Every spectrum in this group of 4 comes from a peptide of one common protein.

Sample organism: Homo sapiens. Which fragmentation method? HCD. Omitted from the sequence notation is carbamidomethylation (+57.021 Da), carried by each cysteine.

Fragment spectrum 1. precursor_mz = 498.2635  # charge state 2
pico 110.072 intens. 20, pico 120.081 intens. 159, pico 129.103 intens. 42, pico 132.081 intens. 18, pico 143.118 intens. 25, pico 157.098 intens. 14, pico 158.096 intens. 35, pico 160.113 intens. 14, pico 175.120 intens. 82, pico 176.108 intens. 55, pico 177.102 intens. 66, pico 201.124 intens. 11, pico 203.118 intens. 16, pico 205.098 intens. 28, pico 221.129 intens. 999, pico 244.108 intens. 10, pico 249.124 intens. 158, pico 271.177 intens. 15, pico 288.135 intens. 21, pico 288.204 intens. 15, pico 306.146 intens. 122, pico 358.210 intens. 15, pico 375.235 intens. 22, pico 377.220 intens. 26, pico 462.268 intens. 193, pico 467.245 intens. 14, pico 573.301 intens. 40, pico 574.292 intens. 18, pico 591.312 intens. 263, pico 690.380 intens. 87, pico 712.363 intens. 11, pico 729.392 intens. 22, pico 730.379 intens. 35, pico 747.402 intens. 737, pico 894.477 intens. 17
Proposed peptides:
1. TFGVESSLR (0.99)
Ions assigned:
ion	m/z
imm(F)	120.081
int. GV-CO	129.103
int. GV	157.098
y1	175.120
int. FG-CO	177.102
int. SL	201.124
int. FG	205.098
a2	221.129
b2	249.124
y2-NH3	271.177
b3-H2O	288.135
y2	288.204
b3	306.146
y3-NH3	358.210
y3	375.235
y4	462.268
y5-H2O	573.301
y5	591.312
y6	690.380
y7-H2O	729.392
y7-NH3	730.379
y7	747.402
y8	894.477

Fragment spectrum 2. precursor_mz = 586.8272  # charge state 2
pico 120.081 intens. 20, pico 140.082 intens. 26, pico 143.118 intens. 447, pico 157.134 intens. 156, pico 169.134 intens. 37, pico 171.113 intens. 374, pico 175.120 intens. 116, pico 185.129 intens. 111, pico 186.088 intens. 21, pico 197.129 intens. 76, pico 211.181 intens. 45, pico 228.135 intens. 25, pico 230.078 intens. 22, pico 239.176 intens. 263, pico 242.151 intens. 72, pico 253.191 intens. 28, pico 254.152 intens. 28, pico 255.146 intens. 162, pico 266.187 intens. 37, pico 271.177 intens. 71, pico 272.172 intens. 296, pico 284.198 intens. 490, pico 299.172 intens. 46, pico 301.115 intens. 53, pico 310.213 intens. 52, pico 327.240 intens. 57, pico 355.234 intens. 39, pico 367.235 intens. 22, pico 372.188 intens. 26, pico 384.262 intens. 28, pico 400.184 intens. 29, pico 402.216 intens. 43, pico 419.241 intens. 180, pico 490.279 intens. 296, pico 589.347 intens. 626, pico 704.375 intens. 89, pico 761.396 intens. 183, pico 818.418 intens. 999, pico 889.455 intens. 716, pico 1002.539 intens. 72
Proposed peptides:
1. GLLAGGDVAFPR (0.99)
Ions assigned:
ion	m/z
imm(F)	120.081
a2	143.118
int. LA-CO	157.134
b2	171.113
y1	175.120
int. LA	185.129
int. AGG	186.088
int. GGD	230.078
int. LAG	242.151
y2-NH3	255.146
b3-H2O	266.187
y2	272.172
b3	284.198
int. LAGG	299.172
int. AGGD	301.115
a4	327.240
b4	355.234
y3-NH3	402.216
y3	419.241
y4	490.279
y5	589.347
y6	704.375
y7	761.396
y8	818.418
y9	889.455
y10	1002.539

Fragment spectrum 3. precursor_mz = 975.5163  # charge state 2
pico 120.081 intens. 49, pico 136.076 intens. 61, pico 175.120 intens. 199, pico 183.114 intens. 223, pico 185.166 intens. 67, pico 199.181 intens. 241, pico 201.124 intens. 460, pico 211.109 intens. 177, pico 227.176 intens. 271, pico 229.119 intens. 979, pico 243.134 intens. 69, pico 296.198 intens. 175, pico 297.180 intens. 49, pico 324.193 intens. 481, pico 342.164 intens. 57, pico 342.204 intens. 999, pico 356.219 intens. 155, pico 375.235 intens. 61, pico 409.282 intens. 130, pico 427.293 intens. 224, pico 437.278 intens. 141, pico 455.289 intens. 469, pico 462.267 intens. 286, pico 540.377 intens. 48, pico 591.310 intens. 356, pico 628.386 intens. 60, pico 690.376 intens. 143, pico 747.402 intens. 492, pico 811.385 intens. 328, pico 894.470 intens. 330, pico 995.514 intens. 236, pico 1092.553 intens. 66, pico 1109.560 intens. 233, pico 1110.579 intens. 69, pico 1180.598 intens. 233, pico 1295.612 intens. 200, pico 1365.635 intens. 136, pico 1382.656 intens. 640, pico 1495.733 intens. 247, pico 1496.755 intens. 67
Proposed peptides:
1. EVILISDANTFGVESSLR (0.99)
Ions assigned:
ion	m/z
imm(F)	120.081
y1	175.120
int. IL-CO	199.181
a2	201.124
b2-H2O	211.109
int. IL	227.176
b2	229.119
b3-H2O	324.193
b3	342.204
y3	375.235
a4	427.293
b4-H2O	437.278
b4	455.289
y4	462.267
y5	591.310
y6	690.376
y7	747.402
y8	894.470
y9	995.514
y10	1109.560
y11	1180.598
y12	1295.612
y13-NH3	1365.635
y13	1382.656
y14	1495.733

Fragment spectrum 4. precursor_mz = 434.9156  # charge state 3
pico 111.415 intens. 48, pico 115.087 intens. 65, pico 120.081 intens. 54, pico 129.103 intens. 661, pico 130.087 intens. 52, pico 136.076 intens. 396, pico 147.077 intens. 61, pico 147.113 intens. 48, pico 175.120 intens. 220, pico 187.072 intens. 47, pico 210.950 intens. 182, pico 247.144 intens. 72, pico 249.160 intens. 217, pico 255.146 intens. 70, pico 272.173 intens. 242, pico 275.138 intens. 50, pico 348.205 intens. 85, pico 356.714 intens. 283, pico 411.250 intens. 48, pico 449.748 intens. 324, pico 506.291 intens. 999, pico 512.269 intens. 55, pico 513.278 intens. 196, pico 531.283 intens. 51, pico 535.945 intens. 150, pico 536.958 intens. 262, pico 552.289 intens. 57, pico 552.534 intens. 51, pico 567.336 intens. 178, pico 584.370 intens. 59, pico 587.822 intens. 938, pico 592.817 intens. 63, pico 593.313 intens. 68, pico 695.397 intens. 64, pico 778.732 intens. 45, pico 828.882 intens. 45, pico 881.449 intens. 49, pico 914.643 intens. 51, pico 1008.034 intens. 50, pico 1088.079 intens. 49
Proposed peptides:
1. KYLGEQGVRPR (0.99)
Ions assigned:
ion	m/z
imm(Y)	136.076
y1	175.120
int. GE	187.072
y2-NH3	255.146
y2	272.173
b2-NH3	275.138
y6-NH3++	348.205
y6++	356.714
y3-NH3	411.250
y8++	449.748
y9++	506.291
y5-NH3	567.336
y5	584.370
y10++	587.822
y6-NH3	695.397

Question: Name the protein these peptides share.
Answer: Phosphoethanolamine/phosphocholine phosphatase (PHOSPHO1, Q8TCT1).

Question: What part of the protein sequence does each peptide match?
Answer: KYLGEQGVRPR (77-87), EVILISDANTFGVESSLR (117-134), TFGVESSLR (126-134), GLLAGGDVAFPR (212-223).

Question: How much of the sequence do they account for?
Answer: Together they cover 41 out of 267 residues (15%).